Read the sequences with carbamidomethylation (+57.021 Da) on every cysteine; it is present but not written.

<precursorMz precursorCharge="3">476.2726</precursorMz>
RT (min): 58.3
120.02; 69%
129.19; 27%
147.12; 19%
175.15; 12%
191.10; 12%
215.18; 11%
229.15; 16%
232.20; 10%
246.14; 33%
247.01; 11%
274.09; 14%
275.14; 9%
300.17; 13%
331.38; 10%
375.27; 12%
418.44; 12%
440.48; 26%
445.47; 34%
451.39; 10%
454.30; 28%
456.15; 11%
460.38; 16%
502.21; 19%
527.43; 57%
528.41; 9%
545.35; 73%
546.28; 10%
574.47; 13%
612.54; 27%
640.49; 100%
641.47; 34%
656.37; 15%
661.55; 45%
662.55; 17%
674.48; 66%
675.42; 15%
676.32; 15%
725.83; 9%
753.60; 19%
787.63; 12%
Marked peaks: a1+ = 129.19, y1+ = 175.15, y2+ = 246.14, y3+ = 375.27, b5+ = 527.43, y5+ = 545.35, y5+ isotope = 546.28, b6+ = 640.49, b6+ isotope = 641.47, y6+ = 674.48, y6+ isotope = 675.42, b7+ = 753.60, y7+ = 787.63
Matches:
* RAVEALIEGIEAR: 99%
Modified residues: none | Molecular formula: C61H107N19O20 | Explained intensity: 48% | Bond coverage: 7 of 12 | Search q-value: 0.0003 | Observed mass: 1425.796 Da | Order taken from the database: R1-A5, G9-I10

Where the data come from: Sampled organism(s): Methylorubrum extorquens PA1. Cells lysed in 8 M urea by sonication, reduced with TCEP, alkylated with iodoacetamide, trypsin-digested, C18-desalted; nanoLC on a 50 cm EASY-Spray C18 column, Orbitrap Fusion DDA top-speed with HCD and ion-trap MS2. Experimental condition: strain: PA1; material: bacterial cells. The proteins had been digested by trypsin. For these measurements the instrument was Orbitrap Fusion and fragmentation was done by HCD. Fragments were measured at unit resolution, so match them within 0.5 m/z.